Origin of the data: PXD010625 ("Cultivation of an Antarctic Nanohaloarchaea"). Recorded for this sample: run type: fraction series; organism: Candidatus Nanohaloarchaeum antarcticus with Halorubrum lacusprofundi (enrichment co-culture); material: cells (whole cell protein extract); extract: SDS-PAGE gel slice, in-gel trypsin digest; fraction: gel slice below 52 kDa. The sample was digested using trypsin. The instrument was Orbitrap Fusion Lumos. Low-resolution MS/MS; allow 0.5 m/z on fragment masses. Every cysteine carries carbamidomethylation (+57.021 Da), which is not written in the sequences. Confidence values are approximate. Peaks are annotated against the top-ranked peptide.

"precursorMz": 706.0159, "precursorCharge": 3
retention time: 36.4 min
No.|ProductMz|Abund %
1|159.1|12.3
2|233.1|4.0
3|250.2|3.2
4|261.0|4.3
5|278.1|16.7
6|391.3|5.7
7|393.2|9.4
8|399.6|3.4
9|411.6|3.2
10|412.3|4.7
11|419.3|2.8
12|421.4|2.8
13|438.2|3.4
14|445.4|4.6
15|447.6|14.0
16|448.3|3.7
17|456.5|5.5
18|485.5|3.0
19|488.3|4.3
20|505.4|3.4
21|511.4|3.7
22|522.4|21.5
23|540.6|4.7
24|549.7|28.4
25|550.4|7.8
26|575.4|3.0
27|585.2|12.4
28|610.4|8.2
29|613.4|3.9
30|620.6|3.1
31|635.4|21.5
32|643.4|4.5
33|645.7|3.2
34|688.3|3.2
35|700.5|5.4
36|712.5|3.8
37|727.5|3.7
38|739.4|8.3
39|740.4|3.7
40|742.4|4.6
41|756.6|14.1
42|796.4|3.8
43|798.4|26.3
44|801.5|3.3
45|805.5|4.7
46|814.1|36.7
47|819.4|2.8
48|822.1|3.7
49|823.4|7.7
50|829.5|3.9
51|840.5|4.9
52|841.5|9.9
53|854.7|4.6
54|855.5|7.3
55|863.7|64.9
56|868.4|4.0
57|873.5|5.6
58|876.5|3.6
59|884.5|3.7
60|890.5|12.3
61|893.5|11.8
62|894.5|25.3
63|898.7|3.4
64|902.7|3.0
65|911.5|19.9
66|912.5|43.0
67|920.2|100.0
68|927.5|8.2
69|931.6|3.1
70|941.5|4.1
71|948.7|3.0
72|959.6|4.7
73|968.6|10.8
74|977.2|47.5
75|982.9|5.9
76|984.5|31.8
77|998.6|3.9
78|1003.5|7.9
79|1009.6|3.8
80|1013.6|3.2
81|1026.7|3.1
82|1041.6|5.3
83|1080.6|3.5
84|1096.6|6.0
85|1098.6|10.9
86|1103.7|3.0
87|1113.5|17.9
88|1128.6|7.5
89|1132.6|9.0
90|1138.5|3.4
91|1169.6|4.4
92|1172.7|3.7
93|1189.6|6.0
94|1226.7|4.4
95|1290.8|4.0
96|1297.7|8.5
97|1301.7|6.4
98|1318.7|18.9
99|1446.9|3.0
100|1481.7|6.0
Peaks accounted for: 393.2 y3, 522.4 y4, 635.4 y5, 798.4 y6, 927.5 y7, 984.5 y8, 1113.5 y9, 1226.7 y10, 756.6 y12++, 814.1 y13++, 863.7 y14++, 920.2 y15++, 977.2 y16++, 278.1 b2, 391.3 b3, 890.5 b7, 1003.5 b8, 1132.6 b9, 1189.6 b10, 1318.7 b11, 1481.7 b12, 873.5 b7-NH3, 1301.7 b11-NH3, 250.2 a2
First choice: YNLVDREIEGEYLEFAR
Conf.: firm, 99%
Runners-up: none found
Modified residues: none; Precursor mass error: -0.7 ppm; Matched intensity: 51%; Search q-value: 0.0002